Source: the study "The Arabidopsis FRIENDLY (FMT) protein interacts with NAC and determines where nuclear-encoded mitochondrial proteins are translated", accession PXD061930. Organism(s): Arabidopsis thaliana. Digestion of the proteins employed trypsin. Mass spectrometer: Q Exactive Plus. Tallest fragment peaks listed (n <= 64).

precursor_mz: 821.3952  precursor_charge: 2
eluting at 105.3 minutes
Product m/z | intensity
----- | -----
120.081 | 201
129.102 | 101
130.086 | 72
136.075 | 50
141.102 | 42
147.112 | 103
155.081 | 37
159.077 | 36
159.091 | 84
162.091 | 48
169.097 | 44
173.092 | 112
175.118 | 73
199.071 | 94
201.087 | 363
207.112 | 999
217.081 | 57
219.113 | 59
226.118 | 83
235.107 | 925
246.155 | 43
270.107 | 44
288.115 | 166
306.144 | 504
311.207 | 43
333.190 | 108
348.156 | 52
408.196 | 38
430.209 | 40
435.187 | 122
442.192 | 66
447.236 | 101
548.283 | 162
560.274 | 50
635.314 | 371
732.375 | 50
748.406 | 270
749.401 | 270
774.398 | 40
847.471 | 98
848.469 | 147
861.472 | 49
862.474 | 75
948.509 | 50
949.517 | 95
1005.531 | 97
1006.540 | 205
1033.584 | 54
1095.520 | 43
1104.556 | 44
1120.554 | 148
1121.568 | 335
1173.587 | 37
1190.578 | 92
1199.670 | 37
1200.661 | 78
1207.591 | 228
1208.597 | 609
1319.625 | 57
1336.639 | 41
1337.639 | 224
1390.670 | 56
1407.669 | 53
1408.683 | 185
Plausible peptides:
#1 SFAESN[+0.9840]GTVLSTNWK (99%)
Modified residues: deamidation on N6
Matched intensity: 63%
Bond coverage: 13 of 14
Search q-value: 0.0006
From protein: Protein SGT1 homolog B (SGT1B, Q9SUT5)
Residues: 322-336
Taxon: Arabidopsis thaliana
Observed mass: 1640.776 Da
Order taken from the database: S1-F2
Peak assignments:
- Imm-F, 120.081
- y1-H2O, 129.102
- y1-NH3, 130.086
- y1, 147.112
- internal-GT, 159.077
- Imm-W, 159.091
- internal-AE-CO, 173.092
- internal-ES-H2O, 199.071
- internal-AE, 201.087
- a2, 207.112
- internal-ES, 217.081
- internal-FA, 219.113
- b2, 235.107
- b3, 306.144
- y2, 333.190
- internal-FAE, 348.156
- y3-NH3, 430.209
- b4, 435.187
- y3, 447.236
- y4, 548.283
- y5, 635.314
- y6, 748.406
- y7, 847.471
- y8, 948.509
- y9, 1005.531
- y10, 1120.554
- y11-NH3, 1190.578
- y11, 1207.591
- y12-NH3, 1319.625
- y12, 1336.639
- y13, 1407.669